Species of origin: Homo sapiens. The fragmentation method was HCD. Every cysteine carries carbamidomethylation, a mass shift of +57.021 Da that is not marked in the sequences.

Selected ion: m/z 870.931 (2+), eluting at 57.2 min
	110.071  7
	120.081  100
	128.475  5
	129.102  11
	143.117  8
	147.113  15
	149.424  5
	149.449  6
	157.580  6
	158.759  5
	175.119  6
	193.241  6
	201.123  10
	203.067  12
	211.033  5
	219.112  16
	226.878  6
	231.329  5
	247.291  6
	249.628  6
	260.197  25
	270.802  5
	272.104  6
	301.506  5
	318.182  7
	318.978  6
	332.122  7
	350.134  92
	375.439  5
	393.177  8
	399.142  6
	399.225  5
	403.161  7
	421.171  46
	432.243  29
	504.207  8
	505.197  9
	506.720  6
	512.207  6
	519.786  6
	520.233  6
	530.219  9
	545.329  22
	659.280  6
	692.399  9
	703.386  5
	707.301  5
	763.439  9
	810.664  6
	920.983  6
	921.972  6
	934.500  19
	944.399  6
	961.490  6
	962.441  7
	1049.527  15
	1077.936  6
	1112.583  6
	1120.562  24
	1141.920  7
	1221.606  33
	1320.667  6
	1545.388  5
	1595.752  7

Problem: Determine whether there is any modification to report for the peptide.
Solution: No, none to report.

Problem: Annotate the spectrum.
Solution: 120.081 -> immonium F, 350.134 -> b3, 421.171 -> b4, 1221.606 -> y12, 432.243 -> y4, 260.197 -> y2, 1120.562 -> y11, 545.329 -> y5, 934.500 -> y9, 219.112 -> FA internal, 147.113 -> y1, 1049.527 -> y10, 203.067 -> b2, 129.102 -> y1-H2O, 201.123 -> VT internal, 763.439 -> y7, 692.399 -> y6, 393.177 -> a4, 403.161 -> b4-H2O, 318.182 -> FAV internal, 332.122 -> b3-H2O, 1320.667 -> y13, 520.233 -> b5, 399.225 -> IGDI internal

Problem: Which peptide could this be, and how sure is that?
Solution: SDFAVTADGNAFIGDIK
Est. probability: 0.99
Next best: -

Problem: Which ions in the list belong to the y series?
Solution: y1, y2, y4, y5, y6, y7, y9, y10, y11, y12 and y13.

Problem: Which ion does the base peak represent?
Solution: What appears at m/z 120.081 is immonium F, namely the immonium ion of phenylalanine.

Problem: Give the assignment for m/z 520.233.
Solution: The signal at m/z 520.233 is annotated b5: the first 5 residues (SDFAV), charge 1+.